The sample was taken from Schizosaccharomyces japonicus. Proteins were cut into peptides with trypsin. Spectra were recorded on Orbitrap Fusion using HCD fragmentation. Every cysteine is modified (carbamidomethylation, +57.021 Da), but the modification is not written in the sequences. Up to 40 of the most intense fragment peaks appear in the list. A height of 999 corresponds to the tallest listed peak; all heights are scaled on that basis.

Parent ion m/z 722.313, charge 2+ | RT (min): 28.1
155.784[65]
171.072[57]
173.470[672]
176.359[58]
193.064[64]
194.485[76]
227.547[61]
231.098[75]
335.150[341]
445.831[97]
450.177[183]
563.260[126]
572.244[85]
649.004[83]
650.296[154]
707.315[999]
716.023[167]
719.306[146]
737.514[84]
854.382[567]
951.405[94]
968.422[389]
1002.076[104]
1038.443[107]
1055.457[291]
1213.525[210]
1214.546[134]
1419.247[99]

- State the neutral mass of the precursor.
  Mass (neutral) 1442.611 Da, computed as (m/z − 1.00728) × 2.

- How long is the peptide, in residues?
  Residue count: 13.

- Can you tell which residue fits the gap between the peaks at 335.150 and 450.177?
  The distance between the peaks is 115.027, which fits the residue mass of aspartate (D), 115.027.

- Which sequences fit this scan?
  1. ETGTSNFGSLDCR	0.99

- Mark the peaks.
  231.098 b2, 335.150 y2, 450.177 y3, 563.260 y4, 650.296 y5, 707.315 y6, 719.306 b7-H2O, 854.382 y7, 951.405 y8-NH3, 968.422 y8, 1055.457 y9, 1213.525 y11